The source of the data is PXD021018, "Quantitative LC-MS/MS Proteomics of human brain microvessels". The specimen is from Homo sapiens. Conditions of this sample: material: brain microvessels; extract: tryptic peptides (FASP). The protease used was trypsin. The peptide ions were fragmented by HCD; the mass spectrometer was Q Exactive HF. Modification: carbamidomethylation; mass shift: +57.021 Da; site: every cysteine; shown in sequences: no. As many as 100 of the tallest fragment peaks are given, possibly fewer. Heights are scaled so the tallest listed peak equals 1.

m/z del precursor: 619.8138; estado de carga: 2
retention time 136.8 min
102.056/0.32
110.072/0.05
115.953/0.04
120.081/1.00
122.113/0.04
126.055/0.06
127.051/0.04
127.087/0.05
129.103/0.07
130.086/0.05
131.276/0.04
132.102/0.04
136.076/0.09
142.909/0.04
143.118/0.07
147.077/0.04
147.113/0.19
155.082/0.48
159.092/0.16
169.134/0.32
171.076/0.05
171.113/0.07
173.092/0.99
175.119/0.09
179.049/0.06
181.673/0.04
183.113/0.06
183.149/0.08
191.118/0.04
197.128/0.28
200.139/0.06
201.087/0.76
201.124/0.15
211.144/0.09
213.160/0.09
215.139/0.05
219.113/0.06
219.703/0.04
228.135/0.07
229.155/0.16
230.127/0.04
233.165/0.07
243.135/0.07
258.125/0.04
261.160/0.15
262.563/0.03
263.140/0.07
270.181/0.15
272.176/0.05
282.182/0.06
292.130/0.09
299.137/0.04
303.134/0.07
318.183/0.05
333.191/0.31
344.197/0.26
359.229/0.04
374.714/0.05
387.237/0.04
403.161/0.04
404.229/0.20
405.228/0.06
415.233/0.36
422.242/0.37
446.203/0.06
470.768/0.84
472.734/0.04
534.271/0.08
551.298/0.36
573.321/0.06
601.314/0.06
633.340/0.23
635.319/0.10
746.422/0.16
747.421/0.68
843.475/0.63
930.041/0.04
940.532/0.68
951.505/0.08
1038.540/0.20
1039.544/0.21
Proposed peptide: AESGFPVFAWK
Probability correct: 0.99
Not ruled out: none
Molecular formula: C61H83N13O15
Monoisotopic mass: 1237.6132 Da
Intensity explained: 49%
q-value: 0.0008
Taxon: Homo sapiens
Specificity: one end was not made by the enzyme
Assigned peaks: immonium F 120.08, a_2 173.09, b_2 201.09, y_6 747.42, int PVFA 415.23, y_4 551.30, immonium E 102.06, y_2 333.19, int FPV 344.20, y_5-17 633.34, y_9 M+1 1039.54, y_3 404.23, y_9 1038.54, y_1 147.11, immonium W 159.09, int SGF 292.13, y_4-17 534.27, y_8 951.51, y_1-18 129.10, int PVFAW 601.31, y_1-17 130.09, int VFA 318.18